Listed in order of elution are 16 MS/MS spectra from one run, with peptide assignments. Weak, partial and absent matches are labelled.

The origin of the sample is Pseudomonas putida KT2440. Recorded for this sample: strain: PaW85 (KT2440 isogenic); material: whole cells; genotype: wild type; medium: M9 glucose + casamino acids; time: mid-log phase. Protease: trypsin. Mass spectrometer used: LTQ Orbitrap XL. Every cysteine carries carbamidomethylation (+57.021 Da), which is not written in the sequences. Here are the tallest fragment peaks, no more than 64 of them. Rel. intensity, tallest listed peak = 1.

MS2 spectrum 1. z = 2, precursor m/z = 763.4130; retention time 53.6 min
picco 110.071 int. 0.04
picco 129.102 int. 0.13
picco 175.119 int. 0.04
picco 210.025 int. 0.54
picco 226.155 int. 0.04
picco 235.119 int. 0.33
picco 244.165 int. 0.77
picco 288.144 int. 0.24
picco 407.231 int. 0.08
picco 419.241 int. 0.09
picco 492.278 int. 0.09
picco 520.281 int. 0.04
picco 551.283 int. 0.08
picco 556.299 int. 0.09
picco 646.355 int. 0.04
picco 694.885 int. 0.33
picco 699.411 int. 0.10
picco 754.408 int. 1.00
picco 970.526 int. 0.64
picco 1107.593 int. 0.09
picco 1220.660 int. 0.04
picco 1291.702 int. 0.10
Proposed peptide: HPALHPGQTAVIER, probable, 90%
Mods: none | Bonds covered: 6 of 13 | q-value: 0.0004 | Order not fixed by the main ion series: P6-E13
Peak identities:
picco 110.071 int. 0.04 = Imm-H
picco 129.102 int. 0.13 = unassigned
picco 175.119 int. 0.04 = y1
picco 210.025 int. 0.54 = unassigned
picco 226.155 int. 0.04 = unassigned
picco 235.119 int. 0.33 = b2
picco 244.165 int. 0.77 = unassigned
picco 288.144 int. 0.24 = b3-18
picco 407.231 int. 0.08 = unassigned
picco 419.241 int. 0.09 = b4
picco 492.278 int. 0.09 = unassigned
picco 520.281 int. 0.04 = unassigned
picco 551.283 int. 0.08 = unassigned
picco 556.299 int. 0.09 = b5
picco 646.355 int. 0.04 = y12(2+)
picco 694.885 int. 0.33 = y13(2+)
picco 699.411 int. 0.10 = unassigned
picco 754.408 int. 1.00 = prec-18(2+)
picco 970.526 int. 0.64 = y9
picco 1107.593 int. 0.09 = y10
picco 1220.660 int. 0.04 = y11
picco 1291.702 int. 0.10 = y12

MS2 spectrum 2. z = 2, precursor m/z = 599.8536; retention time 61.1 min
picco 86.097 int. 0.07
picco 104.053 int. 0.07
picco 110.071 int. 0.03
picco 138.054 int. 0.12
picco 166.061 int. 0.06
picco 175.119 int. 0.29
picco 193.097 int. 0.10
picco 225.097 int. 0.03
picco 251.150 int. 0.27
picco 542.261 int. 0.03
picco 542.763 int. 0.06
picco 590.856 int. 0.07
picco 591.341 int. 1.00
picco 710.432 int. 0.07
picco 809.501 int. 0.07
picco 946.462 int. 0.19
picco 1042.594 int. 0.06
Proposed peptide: RVNGGLLVQSR, probable, 90%
Mods: none | Bonds covered: 4 of 10 | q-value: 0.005 | Order not fixed by the main ion series: V2-L7, Q9-S10
Peak identities:
picco 86.097 int. 0.07 = Imm-L/I
picco 104.053 int. 0.07 = unassigned
picco 110.071 int. 0.03 = unassigned
picco 138.054 int. 0.12 = unassigned
picco 166.061 int. 0.06 = unassigned
picco 175.119 int. 0.29 = y1
picco 193.097 int. 0.10 = unassigned
picco 225.097 int. 0.03 = unassigned
picco 251.150 int. 0.27 = unassigned
picco 542.261 int. 0.03 = unassigned
picco 542.763 int. 0.06 = unassigned
picco 590.856 int. 0.07 = prec-18(2+)
picco 591.341 int. 1.00 = prec-17(2+)
picco 710.432 int. 0.07 = b7
picco 809.501 int. 0.07 = b8
picco 946.462 int. 0.19 = unassigned
picco 1042.594 int. 0.06 = y10

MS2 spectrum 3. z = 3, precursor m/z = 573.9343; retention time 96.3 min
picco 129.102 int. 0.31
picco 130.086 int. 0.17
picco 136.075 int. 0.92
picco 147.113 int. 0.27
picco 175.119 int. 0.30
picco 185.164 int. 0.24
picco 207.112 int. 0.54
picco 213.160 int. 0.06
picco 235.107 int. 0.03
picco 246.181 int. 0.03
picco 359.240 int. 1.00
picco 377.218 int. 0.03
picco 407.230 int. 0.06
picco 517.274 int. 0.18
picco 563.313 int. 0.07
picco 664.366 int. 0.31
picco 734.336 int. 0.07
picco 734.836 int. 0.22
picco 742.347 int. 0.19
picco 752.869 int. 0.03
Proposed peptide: AYQDKGDDYSSIMVK, probable, 90%
Mods: none | Bonds covered: 5 of 14 | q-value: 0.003 | Order not fixed by the main ion series: A1-Y2, Q3-Y9, S10-I12
Peak identities:
picco 129.102 int. 0.31 = y1-18
picco 130.086 int. 0.17 = y1-17
picco 136.075 int. 0.92 = Imm-Y
picco 147.113 int. 0.27 = y1
picco 175.119 int. 0.30 = unassigned
picco 185.164 int. 0.24 = unassigned
picco 207.112 int. 0.54 = a2
picco 213.160 int. 0.06 = unassigned
picco 235.107 int. 0.03 = b2
picco 246.181 int. 0.03 = y2
picco 359.240 int. 1.00 = unassigned
picco 377.218 int. 0.03 = y3
picco 407.230 int. 0.06 = unassigned
picco 517.274 int. 0.18 = unassigned
picco 563.313 int. 0.07 = unassigned
picco 664.366 int. 0.31 = y6
picco 734.336 int. 0.07 = y13-18(2+)
picco 734.836 int. 0.22 = y13-17(2+)
picco 742.347 int. 0.19 = unassigned
picco 752.869 int. 0.03 = unassigned

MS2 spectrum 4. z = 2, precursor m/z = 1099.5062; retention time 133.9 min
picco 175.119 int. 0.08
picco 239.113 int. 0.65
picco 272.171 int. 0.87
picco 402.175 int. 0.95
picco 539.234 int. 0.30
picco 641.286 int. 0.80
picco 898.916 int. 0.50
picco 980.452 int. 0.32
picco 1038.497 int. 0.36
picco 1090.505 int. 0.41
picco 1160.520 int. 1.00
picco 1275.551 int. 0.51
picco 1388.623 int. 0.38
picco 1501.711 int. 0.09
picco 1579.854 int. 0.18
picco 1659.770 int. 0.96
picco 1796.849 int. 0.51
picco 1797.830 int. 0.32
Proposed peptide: THYHGTLIDGTVFDSSYER, secure, 99%
Mods: none | Bonds covered: 9 of 18 | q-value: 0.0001 | Order not fixed by the main ion series: T1-H2, G5-T6, G10-D14, S15-E18
Peak identities:
picco 175.119 int. 0.08 = y1
picco 239.113 int. 0.65 = b2
picco 272.171 int. 0.87 = unassigned
picco 402.175 int. 0.95 = b3
picco 539.234 int. 0.30 = b4
picco 641.286 int. 0.80 = y5
picco 898.916 int. 0.50 = y16(2+)
picco 980.452 int. 0.32 = y17(2+)
picco 1038.497 int. 0.36 = b9
picco 1090.505 int. 0.41 = prec-18(2+)
picco 1160.520 int. 1.00 = y10
picco 1275.551 int. 0.51 = y11
picco 1388.623 int. 0.38 = y12
picco 1501.711 int. 0.09 = y13
picco 1579.854 int. 0.18 = unassigned
picco 1659.770 int. 0.96 = y15
picco 1796.849 int. 0.51 = y16
picco 1797.830 int. 0.32 = unassigned

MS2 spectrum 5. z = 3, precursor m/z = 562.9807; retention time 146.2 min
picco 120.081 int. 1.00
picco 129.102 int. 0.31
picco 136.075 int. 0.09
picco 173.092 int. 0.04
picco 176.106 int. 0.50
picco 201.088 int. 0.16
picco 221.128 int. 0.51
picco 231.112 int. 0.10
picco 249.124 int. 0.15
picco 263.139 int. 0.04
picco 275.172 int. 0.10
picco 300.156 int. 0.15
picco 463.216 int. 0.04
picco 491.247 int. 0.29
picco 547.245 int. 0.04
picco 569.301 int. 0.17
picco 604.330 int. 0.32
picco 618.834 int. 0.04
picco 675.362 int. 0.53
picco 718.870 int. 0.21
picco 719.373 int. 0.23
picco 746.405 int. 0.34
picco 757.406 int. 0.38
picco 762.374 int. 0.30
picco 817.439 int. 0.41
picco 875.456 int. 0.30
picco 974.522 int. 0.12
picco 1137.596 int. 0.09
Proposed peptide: LKEGDTLIAAAITDGAK, probable, 90%
Mods: none | Bonds covered: 7 of 16 | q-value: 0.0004 | Order not fixed by the main ion series: L1-L7, T13-D14, G15-K17
Peak identities:
picco 120.081 int. 1.00 = unassigned
picco 129.102 int. 0.31 = y1-18
picco 136.075 int. 0.09 = unassigned
picco 173.092 int. 0.04 = unassigned
picco 176.106 int. 0.50 = unassigned
picco 201.088 int. 0.16 = unassigned
picco 221.128 int. 0.51 = unassigned
picco 231.112 int. 0.10 = unassigned
picco 249.124 int. 0.15 = unassigned
picco 263.139 int. 0.04 = b5-18(2+)
picco 275.172 int. 0.10 = y3
picco 300.156 int. 0.15 = unassigned
picco 463.216 int. 0.04 = unassigned
picco 491.247 int. 0.29 = y5
picco 547.245 int. 0.04 = unassigned
picco 569.301 int. 0.17 = unassigned
picco 604.330 int. 0.32 = y6
picco 618.834 int. 0.04 = unassigned
picco 675.362 int. 0.53 = y7
picco 718.870 int. 0.21 = unassigned
picco 719.373 int. 0.23 = unassigned
picco 746.405 int. 0.34 = y8
picco 757.406 int. 0.38 = b7
picco 762.374 int. 0.30 = unassigned
picco 817.439 int. 0.41 = y9
picco 875.456 int. 0.30 = unassigned
picco 974.522 int. 0.12 = unassigned
picco 1137.596 int. 0.09 = unassigned

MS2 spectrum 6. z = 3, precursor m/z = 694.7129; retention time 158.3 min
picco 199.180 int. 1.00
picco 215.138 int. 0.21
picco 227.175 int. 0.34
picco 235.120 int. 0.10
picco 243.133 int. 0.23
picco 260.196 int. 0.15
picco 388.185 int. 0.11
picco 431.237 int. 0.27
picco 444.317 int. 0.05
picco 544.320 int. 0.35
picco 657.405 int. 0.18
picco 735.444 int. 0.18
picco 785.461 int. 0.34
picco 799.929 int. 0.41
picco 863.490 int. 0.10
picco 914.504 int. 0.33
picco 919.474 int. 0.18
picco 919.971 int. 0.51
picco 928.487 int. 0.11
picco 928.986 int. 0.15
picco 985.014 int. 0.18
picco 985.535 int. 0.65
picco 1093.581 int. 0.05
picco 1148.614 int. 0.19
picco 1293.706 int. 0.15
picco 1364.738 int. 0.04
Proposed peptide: ILQEPHASLTEQYQALLK, secure, 99%
Mods: none | Bonds covered: 10 of 17 | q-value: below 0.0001 | Order not fixed by the main ion series: Q3-E4, P5-H6, S8-L9, T10-E11, Y13-Q14, A15-L16, L17-K18
Peak identities:
picco 199.180 int. 1.00 = a2
picco 215.138 int. 0.21 = internal LT
picco 227.175 int. 0.34 = b2
picco 235.120 int. 0.10 = internal PH
picco 243.133 int. 0.23 = unassigned
picco 260.196 int. 0.15 = y2
picco 388.185 int. 0.11 = unassigned
picco 431.237 int. 0.27 = unassigned
picco 444.317 int. 0.05 = y4
picco 544.320 int. 0.35 = unassigned
picco 657.405 int. 0.18 = unassigned
picco 735.444 int. 0.18 = y6
picco 785.461 int. 0.34 = unassigned
picco 799.929 int. 0.41 = y14(2+)
picco 863.490 int. 0.10 = y7
picco 914.504 int. 0.33 = unassigned
picco 919.474 int. 0.18 = y16-18(2+)
picco 919.971 int. 0.51 = y16-17(2+)
picco 928.487 int. 0.11 = y16(2+)
picco 928.986 int. 0.15 = y16(2+)+i
picco 985.014 int. 0.18 = y17(2+)
picco 985.535 int. 0.65 = unassigned
picco 1093.581 int. 0.05 = y9
picco 1148.614 int. 0.19 = unassigned
picco 1293.706 int. 0.15 = y11
picco 1364.738 int. 0.04 = y12

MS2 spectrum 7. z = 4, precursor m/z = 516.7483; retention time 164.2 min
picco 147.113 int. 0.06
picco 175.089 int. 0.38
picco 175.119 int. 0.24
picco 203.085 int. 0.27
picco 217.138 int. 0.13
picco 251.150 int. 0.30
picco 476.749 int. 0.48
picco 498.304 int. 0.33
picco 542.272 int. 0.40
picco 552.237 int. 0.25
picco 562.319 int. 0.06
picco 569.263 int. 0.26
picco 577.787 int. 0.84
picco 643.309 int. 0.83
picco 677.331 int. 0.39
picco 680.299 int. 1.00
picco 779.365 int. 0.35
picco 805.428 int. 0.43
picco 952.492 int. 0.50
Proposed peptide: LHEGDQVMAMFKENMGVK, secure, 99%
Mods: none | Bonds covered: 10 of 17 | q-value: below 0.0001 | Order not fixed by the main ion series: L1-H2, E3-D5, E13-V17
Peak identities:
picco 147.113 int. 0.06 = y1
picco 175.089 int. 0.38 = internal MA-28
picco 175.119 int. 0.24 = unassigned
picco 203.085 int. 0.27 = internal MA
picco 217.138 int. 0.13 = unassigned
picco 251.150 int. 0.30 = b2
picco 476.749 int. 0.48 = y8(2+)
picco 498.304 int. 0.33 = unassigned
picco 542.272 int. 0.40 = y9(2+)
picco 552.237 int. 0.25 = b5
picco 562.319 int. 0.06 = unassigned
picco 569.263 int. 0.26 = unassigned
picco 577.787 int. 0.84 = y10(2+)
picco 643.309 int. 0.83 = y11(2+)
picco 677.331 int. 0.39 = y6
picco 680.299 int. 1.00 = b6
picco 779.365 int. 0.35 = b7
picco 805.428 int. 0.43 = y7
picco 952.492 int. 0.50 = y8

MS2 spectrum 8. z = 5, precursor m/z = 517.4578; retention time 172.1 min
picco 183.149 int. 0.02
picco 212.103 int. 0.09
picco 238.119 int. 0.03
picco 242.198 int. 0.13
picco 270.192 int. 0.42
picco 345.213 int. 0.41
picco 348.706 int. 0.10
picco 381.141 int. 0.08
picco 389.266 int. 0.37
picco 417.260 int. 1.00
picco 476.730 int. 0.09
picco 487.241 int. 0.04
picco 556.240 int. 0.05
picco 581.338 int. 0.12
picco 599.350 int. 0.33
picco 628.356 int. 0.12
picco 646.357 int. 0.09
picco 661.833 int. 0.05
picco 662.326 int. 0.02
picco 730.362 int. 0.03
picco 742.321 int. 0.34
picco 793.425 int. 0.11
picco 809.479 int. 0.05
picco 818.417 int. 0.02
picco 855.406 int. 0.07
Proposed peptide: RLFPNADFYHASAYHFMGIPTK, probable, 90%
Mods: none | Bonds covered: 8 of 21 | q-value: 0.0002 | Order not fixed by the main ion series: R1-L2, P4-N5, A6-Y9, A11-H15, M17-I19, P20-K22
Peak identities:
picco 183.149 int. 0.02 = unassigned
picco 212.103 int. 0.09 = internal PN
picco 238.119 int. 0.03 = unassigned
picco 242.198 int. 0.13 = a2
picco 270.192 int. 0.42 = b2
picco 345.213 int. 0.41 = y3
picco 348.706 int. 0.10 = unassigned
picco 381.141 int. 0.08 = unassigned
picco 389.266 int. 0.37 = a3
picco 417.260 int. 1.00 = b3
picco 476.730 int. 0.09 = unassigned
picco 487.241 int. 0.04 = y13(3+)
picco 556.240 int. 0.05 = unassigned
picco 581.338 int. 0.12 = unassigned
picco 599.350 int. 0.33 = unassigned
picco 628.356 int. 0.12 = b5
picco 646.357 int. 0.09 = y6
picco 661.833 int. 0.05 = y12(2+)
picco 662.326 int. 0.02 = unassigned
picco 730.362 int. 0.03 = y13(2+)
picco 742.321 int. 0.34 = unassigned
picco 793.425 int. 0.11 = y7
picco 809.479 int. 0.05 = unassigned
picco 818.417 int. 0.02 = unassigned
picco 855.406 int. 0.07 = unassigned
Apparently also in the isolation window: LRELSPLWDMYK, 3+, precursor 517.61. Ions: y4 (556.24), b5 (599.35), y5 (742.32), y6 (855.41)

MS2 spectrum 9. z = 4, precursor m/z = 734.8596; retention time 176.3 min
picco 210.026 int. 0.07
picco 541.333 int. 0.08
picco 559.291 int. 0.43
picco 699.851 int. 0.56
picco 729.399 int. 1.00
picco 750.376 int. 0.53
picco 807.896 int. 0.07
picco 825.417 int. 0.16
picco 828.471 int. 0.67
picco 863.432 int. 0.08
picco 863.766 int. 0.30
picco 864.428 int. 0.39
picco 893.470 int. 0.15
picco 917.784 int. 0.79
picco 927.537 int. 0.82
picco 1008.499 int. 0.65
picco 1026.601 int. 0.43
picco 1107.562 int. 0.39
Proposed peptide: GQYDNYRVNVIDTPGHVDFTIEVER, probable, 90%
Mods: none | Bonds covered: 9 of 24 | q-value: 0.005 | Order not fixed by the main ion series: G1-Q2, D4-V10, P14-H16, F19-R25
Peak identities:
picco 210.026 int. 0.07 = unassigned
picco 541.333 int. 0.08 = unassigned
picco 559.291 int. 0.43 = unassigned
picco 699.851 int. 0.56 = y12(2+)
picco 729.399 int. 1.00 = unassigned
picco 750.376 int. 0.53 = y13(2+)
picco 807.896 int. 0.07 = y14(2+)
picco 825.417 int. 0.16 = unassigned
picco 828.471 int. 0.67 = unassigned
picco 863.432 int. 0.08 = y22(3+)
picco 863.766 int. 0.30 = unassigned
picco 864.428 int. 0.39 = y15(2+)
picco 893.470 int. 0.15 = y7
picco 917.784 int. 0.79 = y23(3+)
picco 927.537 int. 0.82 = unassigned
picco 1008.499 int. 0.65 = y8
picco 1026.601 int. 0.43 = unassigned
picco 1107.562 int. 0.39 = y9

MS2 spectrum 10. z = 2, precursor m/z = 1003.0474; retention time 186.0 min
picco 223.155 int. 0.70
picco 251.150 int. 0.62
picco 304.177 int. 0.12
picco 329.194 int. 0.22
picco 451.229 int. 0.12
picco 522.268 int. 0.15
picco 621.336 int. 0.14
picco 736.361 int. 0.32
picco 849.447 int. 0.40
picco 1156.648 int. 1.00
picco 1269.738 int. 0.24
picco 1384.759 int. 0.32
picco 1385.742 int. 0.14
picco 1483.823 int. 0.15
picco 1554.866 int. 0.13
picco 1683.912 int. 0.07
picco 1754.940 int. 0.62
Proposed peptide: HIAEAVDIPQILYNVPGR, probable, 90%
Mods: none | Bonds covered: 8 of 17 | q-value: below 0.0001 | Order not fixed by the main ion series: H1-I2, P9-V15, P16-R18
Peak identities:
picco 223.155 int. 0.70 = a2
picco 251.150 int. 0.62 = b2
picco 304.177 int. 0.12 = b3-18
picco 329.194 int. 0.22 = y3
picco 451.229 int. 0.12 = b4
picco 522.268 int. 0.15 = b5
picco 621.336 int. 0.14 = b6
picco 736.361 int. 0.32 = b7
picco 849.447 int. 0.40 = b8
picco 1156.648 int. 1.00 = y10
picco 1269.738 int. 0.24 = y11
picco 1384.759 int. 0.32 = y12
picco 1385.742 int. 0.14 = unassigned
picco 1483.823 int. 0.15 = y13
picco 1554.866 int. 0.13 = y14
picco 1683.912 int. 0.07 = y15
picco 1754.940 int. 0.62 = y16

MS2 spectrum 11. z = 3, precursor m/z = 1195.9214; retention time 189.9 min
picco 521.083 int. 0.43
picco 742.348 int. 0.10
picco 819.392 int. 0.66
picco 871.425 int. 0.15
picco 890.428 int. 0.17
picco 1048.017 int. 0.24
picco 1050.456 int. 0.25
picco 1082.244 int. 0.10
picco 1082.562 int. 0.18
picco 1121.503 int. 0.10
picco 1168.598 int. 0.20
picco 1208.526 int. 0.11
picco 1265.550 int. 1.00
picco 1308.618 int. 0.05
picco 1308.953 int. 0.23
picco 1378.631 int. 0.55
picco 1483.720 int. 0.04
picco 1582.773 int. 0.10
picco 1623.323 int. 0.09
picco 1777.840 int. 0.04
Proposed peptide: EVLDSRGNPTVEADVLLDNGIIGSACAPSGASTGSR, probable, 90%
Mods: only the fixed ones | Bonds covered: 13 of 35 | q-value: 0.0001 | Order not fixed by the main ion series: E1-N8, P9-V11, E12-D14, D18-G20, P28-R36
Peak identities:
picco 521.083 int. 0.43 = unassigned
picco 742.348 int. 0.10 = b14(2+)
picco 819.392 int. 0.66 = y9
picco 871.425 int. 0.15 = b8
picco 890.428 int. 0.17 = y10
picco 1048.017 int. 0.24 = b20(2+)
picco 1050.456 int. 0.25 = y11
picco 1082.244 int. 0.10 = unassigned
picco 1082.562 int. 0.18 = unassigned
picco 1121.503 int. 0.10 = y12
picco 1168.598 int. 0.20 = b11
picco 1208.526 int. 0.11 = y13
picco 1265.550 int. 1.00 = y14
picco 1308.618 int. 0.05 = unassigned
picco 1308.953 int. 0.23 = unassigned
picco 1378.631 int. 0.55 = y15
picco 1483.720 int. 0.04 = b14
picco 1582.773 int. 0.10 = b15
picco 1623.323 int. 0.09 = unassigned
picco 1777.840 int. 0.04 = y19

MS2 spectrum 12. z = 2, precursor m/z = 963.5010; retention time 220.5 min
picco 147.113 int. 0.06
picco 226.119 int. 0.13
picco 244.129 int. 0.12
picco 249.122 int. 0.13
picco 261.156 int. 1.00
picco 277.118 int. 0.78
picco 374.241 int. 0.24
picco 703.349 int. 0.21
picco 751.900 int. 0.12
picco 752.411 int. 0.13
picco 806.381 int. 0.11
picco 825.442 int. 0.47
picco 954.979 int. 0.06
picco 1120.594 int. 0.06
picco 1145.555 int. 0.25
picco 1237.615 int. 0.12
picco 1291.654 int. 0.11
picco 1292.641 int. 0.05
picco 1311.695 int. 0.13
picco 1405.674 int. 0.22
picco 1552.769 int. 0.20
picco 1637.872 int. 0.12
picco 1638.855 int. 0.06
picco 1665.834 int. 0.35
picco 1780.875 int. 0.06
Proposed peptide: FEFPERPGALFNFLNK, secure, 99%
Mods: none | Bonds covered: 8 of 15 | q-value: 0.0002 | Order not fixed by the main ion series: F1-E2, P4-R6, P7-F11
Peak identities:
picco 147.113 int. 0.06 = y1
picco 226.119 int. 0.13 = internal PGA
picco 244.129 int. 0.12 = y2-17
picco 249.122 int. 0.13 = a2
picco 261.156 int. 1.00 = y2
picco 277.118 int. 0.78 = b2
picco 374.241 int. 0.24 = y3
picco 703.349 int. 0.21 = b12(2+)
picco 751.900 int. 0.12 = y13(2+)
picco 752.411 int. 0.13 = unassigned
picco 806.381 int. 0.11 = b6
picco 825.442 int. 0.47 = y14(2+)
picco 954.979 int. 0.06 = prec-17(2+)
picco 1120.594 int. 0.06 = y10
picco 1145.555 int. 0.25 = unassigned
picco 1237.615 int. 0.12 = unassigned
picco 1291.654 int. 0.11 = b11
picco 1292.641 int. 0.05 = unassigned
picco 1311.695 int. 0.13 = unassigned
picco 1405.674 int. 0.22 = b12
picco 1552.769 int. 0.20 = b13
picco 1637.872 int. 0.12 = unassigned
picco 1638.855 int. 0.06 = unassigned
picco 1665.834 int. 0.35 = b14
picco 1780.875 int. 0.06 = unassigned

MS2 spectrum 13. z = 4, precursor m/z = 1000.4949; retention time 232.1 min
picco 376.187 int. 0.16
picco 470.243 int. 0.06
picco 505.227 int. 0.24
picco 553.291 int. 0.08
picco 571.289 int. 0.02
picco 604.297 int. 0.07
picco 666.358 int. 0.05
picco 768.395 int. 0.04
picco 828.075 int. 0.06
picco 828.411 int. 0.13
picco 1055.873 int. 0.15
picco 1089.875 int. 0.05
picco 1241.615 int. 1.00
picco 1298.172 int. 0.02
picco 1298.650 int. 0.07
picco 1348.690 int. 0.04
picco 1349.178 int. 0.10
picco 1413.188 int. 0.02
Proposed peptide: DFLEVETPMLQTIPGGAAAKPFETHHNALDMAMFLR, uncertain, 60%
Peak identities:
picco 376.187 int. 0.16 = b3
picco 470.243 int. 0.06 = internal PMLQ
picco 505.227 int. 0.24 = b4
picco 553.291 int. 0.08 = unassigned
picco 571.289 int. 0.02 = unassigned
picco 604.297 int. 0.07 = b5
picco 666.358 int. 0.05 = unassigned
picco 768.395 int. 0.04 = y6
picco 828.075 int. 0.06 = y23(3+)
picco 828.411 int. 0.13 = y23(3+)+i
picco 1055.873 int. 0.15 = y29(3+)
picco 1089.875 int. 0.05 = unassigned
picco 1241.615 int. 1.00 = y23(2+)
picco 1298.172 int. 0.02 = y24(2+)
picco 1298.650 int. 0.07 = unassigned
picco 1348.690 int. 0.04 = y25(2+)
picco 1349.178 int. 0.10 = unassigned
picco 1413.188 int. 0.02 = unassigned

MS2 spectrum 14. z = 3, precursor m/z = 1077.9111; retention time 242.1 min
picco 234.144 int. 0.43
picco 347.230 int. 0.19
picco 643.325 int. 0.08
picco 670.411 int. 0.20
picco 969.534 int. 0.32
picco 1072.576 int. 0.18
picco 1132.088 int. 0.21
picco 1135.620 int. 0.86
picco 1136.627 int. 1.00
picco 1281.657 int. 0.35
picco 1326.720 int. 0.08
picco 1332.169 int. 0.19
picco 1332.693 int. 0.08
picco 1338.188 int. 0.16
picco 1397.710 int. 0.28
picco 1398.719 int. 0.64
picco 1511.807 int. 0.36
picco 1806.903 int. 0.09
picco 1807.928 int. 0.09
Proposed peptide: KVSLELGGNAPFIVFDDADLDKAVEGAIISK, outside chance, 30% / KVSLELGGNAPFIVFDDADLDKAVEGALISK, outside chance, 30%
Leucine and isoleucine cannot be told apart here.
Peak identities for the first candidate:
picco 234.144 int. 0.43 = y2
picco 347.230 int. 0.19 = y3
picco 643.325 int. 0.08 = unassigned
picco 670.411 int. 0.20 = b6
picco 969.534 int. 0.32 = b10
picco 1072.576 int. 0.18 = unassigned
picco 1132.088 int. 0.21 = y21(2+)
picco 1135.620 int. 0.86 = unassigned
picco 1136.627 int. 1.00 = unassigned
picco 1281.657 int. 0.35 = y25(2+)
picco 1326.720 int. 0.08 = b13
picco 1332.169 int. 0.19 = unassigned
picco 1332.693 int. 0.08 = unassigned
picco 1338.188 int. 0.16 = y26(2+)
picco 1397.710 int. 0.28 = unassigned
picco 1398.719 int. 0.64 = unassigned
picco 1511.807 int. 0.36 = unassigned
picco 1806.903 int. 0.09 = y17
picco 1807.928 int. 0.09 = unassigned

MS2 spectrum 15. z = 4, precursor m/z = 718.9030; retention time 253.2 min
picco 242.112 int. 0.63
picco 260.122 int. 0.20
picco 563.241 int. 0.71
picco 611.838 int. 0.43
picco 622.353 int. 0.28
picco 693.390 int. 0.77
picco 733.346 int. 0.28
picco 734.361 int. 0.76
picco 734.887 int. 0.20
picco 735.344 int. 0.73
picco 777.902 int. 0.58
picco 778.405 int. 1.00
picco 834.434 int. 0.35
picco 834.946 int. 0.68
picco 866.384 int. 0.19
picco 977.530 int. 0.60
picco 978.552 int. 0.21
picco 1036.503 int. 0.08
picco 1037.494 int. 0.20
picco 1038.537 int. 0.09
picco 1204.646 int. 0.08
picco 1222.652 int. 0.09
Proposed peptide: ISNVRPGQWIAIYGLGGLGNLALQYAK, uncertain, 60%
Peak identities:
picco 242.112 int. 0.63 = unassigned
picco 260.122 int. 0.20 = unassigned
picco 563.241 int. 0.71 = unassigned
picco 611.838 int. 0.43 = b11(2+)
picco 622.353 int. 0.28 = y5
picco 693.390 int. 0.77 = y6
picco 733.346 int. 0.28 = unassigned
picco 734.361 int. 0.76 = unassigned
picco 734.887 int. 0.20 = unassigned
picco 735.344 int. 0.73 = unassigned
picco 777.902 int. 0.58 = unassigned
picco 778.405 int. 1.00 = b14(2+)
picco 834.434 int. 0.35 = b8-18
picco 834.946 int. 0.68 = b15(2+)
picco 866.384 int. 0.19 = unassigned
picco 977.530 int. 0.60 = y9
picco 978.552 int. 0.21 = unassigned
picco 1036.503 int. 0.08 = unassigned
picco 1037.494 int. 0.20 = unassigned
picco 1038.537 int. 0.09 = b9
picco 1204.646 int. 0.08 = y12
picco 1222.652 int. 0.09 = b11

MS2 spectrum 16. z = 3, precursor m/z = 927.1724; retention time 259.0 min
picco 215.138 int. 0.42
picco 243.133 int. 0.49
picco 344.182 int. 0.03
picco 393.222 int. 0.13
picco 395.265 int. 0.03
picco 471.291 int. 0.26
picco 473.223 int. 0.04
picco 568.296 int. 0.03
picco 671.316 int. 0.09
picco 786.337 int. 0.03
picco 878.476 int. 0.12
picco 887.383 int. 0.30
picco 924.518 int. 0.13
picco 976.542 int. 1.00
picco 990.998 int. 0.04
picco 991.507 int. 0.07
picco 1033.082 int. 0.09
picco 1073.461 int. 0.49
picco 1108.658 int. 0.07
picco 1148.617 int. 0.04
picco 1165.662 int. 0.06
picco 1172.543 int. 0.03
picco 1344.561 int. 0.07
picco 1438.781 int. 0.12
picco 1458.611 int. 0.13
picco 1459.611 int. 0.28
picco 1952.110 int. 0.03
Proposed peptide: EILETEIPVFGICLGHQLLALASGAK, probable, 90%
Mods: only the fixed ones | Bonds covered: 7 of 25 | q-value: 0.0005 | Order not fixed by the main ion series: E1-I2, L3-E6, P8-V9, F10-I12, C13-L14, H16-K26
Peak identities:
picco 215.138 int. 0.42 = a2
picco 243.133 int. 0.49 = b2
picco 344.182 int. 0.03 = internal LET
picco 393.222 int. 0.13 = unassigned
picco 395.265 int. 0.03 = unassigned
picco 471.291 int. 0.26 = unassigned
picco 473.223 int. 0.04 = internal LETE
picco 568.296 int. 0.03 = b5-18
picco 671.316 int. 0.09 = unassigned
picco 786.337 int. 0.03 = unassigned
picco 878.476 int. 0.12 = y17(2+)
picco 887.383 int. 0.30 = unassigned
picco 924.518 int. 0.13 = unassigned
picco 976.542 int. 1.00 = y19(2+)
picco 990.998 int. 0.04 = unassigned
picco 991.507 int. 0.07 = unassigned
picco 1033.082 int. 0.09 = y20(2+)
picco 1073.461 int. 0.49 = unassigned
picco 1108.658 int. 0.07 = y11
picco 1148.617 int. 0.04 = unassigned
picco 1165.662 int. 0.06 = y12
picco 1172.543 int. 0.03 = unassigned
picco 1344.561 int. 0.07 = unassigned
picco 1438.781 int. 0.12 = y14
picco 1458.611 int. 0.13 = unassigned
picco 1459.611 int. 0.28 = unassigned
picco 1952.110 int. 0.03 = unassigned